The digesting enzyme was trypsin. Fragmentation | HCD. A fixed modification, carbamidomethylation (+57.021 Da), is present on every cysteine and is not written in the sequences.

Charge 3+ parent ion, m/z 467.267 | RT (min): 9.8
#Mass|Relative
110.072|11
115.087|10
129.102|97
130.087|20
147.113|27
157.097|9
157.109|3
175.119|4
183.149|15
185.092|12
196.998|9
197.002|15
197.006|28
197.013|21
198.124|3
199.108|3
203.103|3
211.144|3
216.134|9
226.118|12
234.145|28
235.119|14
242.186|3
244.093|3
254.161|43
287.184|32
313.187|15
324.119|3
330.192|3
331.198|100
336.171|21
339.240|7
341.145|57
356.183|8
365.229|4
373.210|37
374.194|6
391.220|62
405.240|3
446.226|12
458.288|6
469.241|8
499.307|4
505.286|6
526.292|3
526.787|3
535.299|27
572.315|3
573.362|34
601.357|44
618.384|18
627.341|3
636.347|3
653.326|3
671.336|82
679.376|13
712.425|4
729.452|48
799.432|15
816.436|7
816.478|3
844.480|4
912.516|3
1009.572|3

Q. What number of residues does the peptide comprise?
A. A total of 12 residues.

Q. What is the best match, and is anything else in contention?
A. {"RPHPLKPQDPSK": 0.99}

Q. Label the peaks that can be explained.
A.
147.113  y1
234.145  y2
331.198  y3
446.226  y4
671.336  y6
336.171  y6^2
799.432  y7
912.516  y8
1009.572  y9
505.286  y9^2
254.161  b2
391.220  b3
601.357  b5
729.452  b6
365.229  b6^2
535.299  b9^2
627.341  b11^2
129.102  y1-18
130.087  y1-17
216.134  y2-18
313.187  y3-18
157.097  y3-18^2
653.326  y6-18
373.210  b3-18
374.194  b3-17
712.425  b6-17
405.240  b7-17^2
526.292  b9-18^2
526.787  b9-17^2
573.362  a5
183.149  PL-28 internal
185.092  PS internal
198.124  PQ-28 internal
211.144  PL internal
226.118  PQ internal
235.119  PH internal
242.186  LK internal
244.093  QD internal
339.240  PLK internal
341.145  PQD internal
469.241  KPQD internal
679.376  PLKPQD internal
110.072  H immonium

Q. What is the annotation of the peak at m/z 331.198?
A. That peak, m/z 331.198, is y3: the last 3 residues (PSK), charge 1+.